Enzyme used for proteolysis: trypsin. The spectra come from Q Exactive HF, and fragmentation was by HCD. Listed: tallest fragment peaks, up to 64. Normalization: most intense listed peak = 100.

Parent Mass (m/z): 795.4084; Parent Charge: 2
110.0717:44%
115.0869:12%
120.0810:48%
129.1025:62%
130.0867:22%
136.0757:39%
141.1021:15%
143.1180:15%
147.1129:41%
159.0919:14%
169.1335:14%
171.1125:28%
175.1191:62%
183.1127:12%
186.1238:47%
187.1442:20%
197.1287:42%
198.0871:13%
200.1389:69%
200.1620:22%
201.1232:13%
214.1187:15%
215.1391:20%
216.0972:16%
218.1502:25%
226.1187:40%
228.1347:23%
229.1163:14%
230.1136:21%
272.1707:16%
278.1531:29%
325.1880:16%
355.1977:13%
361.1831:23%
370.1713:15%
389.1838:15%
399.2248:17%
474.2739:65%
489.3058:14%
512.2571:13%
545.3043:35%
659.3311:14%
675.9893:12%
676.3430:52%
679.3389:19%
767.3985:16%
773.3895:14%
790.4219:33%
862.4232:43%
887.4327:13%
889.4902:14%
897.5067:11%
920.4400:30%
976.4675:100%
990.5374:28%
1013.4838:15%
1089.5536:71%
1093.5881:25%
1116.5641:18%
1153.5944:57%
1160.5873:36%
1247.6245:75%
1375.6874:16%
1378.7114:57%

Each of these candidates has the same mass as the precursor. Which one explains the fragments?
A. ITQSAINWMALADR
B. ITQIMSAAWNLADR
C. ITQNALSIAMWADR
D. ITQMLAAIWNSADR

A

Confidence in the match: 99%
Labelled peaks: 976.4675 (y8); 1247.6245 (y11); 1089.5536 (y9); 175.1191 (y1); 676.3430 (y6); 862.4232 (y7); 197.1287 (b2-18); 1160.5873 (y10); 545.3043 (y5); 361.1831 (y3); 215.1391 (b2); 187.1442 (a2); 679.3389 (y12-18^2+); 325.1880 (b3-18); 1375.6874 (y12); 159.0919 (immonium W)